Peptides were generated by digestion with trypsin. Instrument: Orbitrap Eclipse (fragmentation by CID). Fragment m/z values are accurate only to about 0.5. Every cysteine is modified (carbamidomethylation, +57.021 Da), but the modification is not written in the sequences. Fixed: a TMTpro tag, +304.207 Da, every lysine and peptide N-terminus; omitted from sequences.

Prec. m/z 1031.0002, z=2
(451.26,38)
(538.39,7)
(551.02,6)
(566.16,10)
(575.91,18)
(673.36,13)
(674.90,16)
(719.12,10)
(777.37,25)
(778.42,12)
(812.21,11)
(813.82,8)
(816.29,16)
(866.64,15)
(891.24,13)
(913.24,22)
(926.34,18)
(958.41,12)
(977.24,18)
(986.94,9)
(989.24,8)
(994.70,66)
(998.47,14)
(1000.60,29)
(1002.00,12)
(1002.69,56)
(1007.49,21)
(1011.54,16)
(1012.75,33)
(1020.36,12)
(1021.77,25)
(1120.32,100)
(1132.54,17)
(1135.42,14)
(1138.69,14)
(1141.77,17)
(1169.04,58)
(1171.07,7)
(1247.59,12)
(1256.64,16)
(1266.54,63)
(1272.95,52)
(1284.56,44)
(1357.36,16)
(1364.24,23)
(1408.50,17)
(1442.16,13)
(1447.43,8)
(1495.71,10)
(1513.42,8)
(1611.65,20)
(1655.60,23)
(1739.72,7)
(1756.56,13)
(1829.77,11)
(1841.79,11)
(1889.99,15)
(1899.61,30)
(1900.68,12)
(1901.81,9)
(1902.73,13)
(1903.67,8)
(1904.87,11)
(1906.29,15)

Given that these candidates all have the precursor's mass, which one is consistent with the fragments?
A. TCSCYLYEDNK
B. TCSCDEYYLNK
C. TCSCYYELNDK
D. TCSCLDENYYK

D, i.e. TCSCLDENYYK.

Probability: 99%
Peaks accounted for:
m/z 451.26: y1
m/z 538.39: a2
m/z 566.16: b2
m/z 777.37: y3
m/z 778.42: y3 iso1
m/z 926.34: b5
m/z 1020.36: y5
m/z 1021.77: precursor-H2O++
m/z 1135.42: y6
m/z 1266.54: b8-H2O
m/z 1284.56: b8
m/z 1408.50: y8
m/z 1447.43: b9
m/z 1495.71: y9
m/z 1655.60: y10